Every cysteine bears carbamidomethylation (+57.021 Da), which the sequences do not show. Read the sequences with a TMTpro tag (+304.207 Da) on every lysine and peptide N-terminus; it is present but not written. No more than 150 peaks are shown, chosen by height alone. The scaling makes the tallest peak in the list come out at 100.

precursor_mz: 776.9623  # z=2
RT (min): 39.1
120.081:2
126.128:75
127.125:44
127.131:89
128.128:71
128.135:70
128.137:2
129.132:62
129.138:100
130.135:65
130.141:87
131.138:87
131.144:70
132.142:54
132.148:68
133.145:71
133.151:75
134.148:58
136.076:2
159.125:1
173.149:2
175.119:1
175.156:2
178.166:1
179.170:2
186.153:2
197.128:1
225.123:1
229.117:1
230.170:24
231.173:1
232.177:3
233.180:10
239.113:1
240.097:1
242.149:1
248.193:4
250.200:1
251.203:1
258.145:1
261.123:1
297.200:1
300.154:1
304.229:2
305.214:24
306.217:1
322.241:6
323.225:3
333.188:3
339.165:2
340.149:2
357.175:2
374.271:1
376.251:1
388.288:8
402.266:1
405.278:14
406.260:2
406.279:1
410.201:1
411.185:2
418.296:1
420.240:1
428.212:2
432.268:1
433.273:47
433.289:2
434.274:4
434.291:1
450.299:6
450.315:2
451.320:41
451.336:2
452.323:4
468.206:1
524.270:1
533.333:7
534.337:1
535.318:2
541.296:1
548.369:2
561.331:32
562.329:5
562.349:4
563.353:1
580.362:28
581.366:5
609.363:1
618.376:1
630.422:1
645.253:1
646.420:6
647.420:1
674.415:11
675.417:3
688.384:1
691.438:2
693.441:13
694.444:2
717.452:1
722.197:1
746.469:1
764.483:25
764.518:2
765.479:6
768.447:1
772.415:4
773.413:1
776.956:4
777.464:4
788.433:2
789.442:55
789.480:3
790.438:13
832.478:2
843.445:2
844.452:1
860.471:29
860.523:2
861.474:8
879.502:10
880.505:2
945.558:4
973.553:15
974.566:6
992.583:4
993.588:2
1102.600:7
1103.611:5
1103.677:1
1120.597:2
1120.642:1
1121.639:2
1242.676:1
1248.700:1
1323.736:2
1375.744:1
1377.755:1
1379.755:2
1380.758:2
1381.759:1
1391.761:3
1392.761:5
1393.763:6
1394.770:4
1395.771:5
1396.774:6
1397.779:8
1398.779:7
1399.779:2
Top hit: QQLDAIEK
Chance of being right: 99%
Also possible: nothing close
Modifications: only the fixed ones | Elemental formula: C56[13C]14H119N13[15N]4O21 | Calculated mass: 1551.9118 Da | Precursor error: -1.1 ppm | Matched intensity: 88% | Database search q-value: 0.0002
Peak labels: 126.13 [reporter ion], 127.13 [reporter ion], 127.13 [reporter ion], 128.13 [reporter ion], 128.14 [reporter ion], 128.14 [reporter ion], 129.13 [reporter ion], 129.14 [reporter ion], 130.14 [reporter ion], 130.14 [reporter ion], 131.14 [reporter ion], 131.14 [reporter ion], 132.14 [reporter ion], 132.15 [reporter ion], 133.15 [reporter ion], 133.15 [reporter ion], 134.15 [reporter ion], 229.12 [internal LD], 242.15 [internal QL], 300.15 [internal LDA], 305.21 [tag ion], 306.22 [tag ion M+1], 357.18 [internal QLD], 405.28 [a(1)+], 406.28 [a(1)+ M+1], 428.21 [internal QLDA], 433.27 [b(1)+], 434.27 [b(1)+ M+1], 451.32 [y(1)+], 452.32 [y(1)+ M+1], 533.33 [a(2)+], 534.34 [a(2)+ M+1], 561.33 [b(2)+], 562.33 [b(2)+ M+1], 562.35 [y(2)-H2O+], 563.35 [y(2)-H2O+ M+1], 580.36 [y(2)+], 581.37 [y(2)+ M+1], 646.42 [a(3)+], 647.42 [a(3)+ M+1], 674.42 [b(3)+], 675.42 [b(3)+ M+1], 693.44 [y(3)+], 694.44 [y(3)+ M+1], 746.47 [y(4)-H2O+], 764.48 [y(4)+], 768.45 [precursor-NH3++], 772.42 [b(4)-NH3+], 773.41 [b(4)-NH3+ M+1], 776.96 [precursor++], 777.46 [precursor++ M+1], 789.44 [b(4)+], 790.44 [b(4)+ M+1], 832.48 [a(5)+], 843.45 [b(5)-NH3+], 844.45 [b(5)-NH3+ M+1], 860.47 [b(5)+], 861.47 [b(5)+ M+1], 879.50 [y(5)+], 880.51 [y(5)+ M+1], 973.55 [b(6)+], 992.58 [y(6)+], 993.59 [y(6)+ M+1], 1102.60 [b(7)+], 1103.61 [b(7)+ M+1], 1120.64 [y(7)+]

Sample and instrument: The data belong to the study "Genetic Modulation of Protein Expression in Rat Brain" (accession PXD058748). The analysed material came from Rattus norvegicus. Sample conditions: material: whole brain. Cleaved with trypsin. Instrument = Orbitrap Fusion; fragmentation = HCD.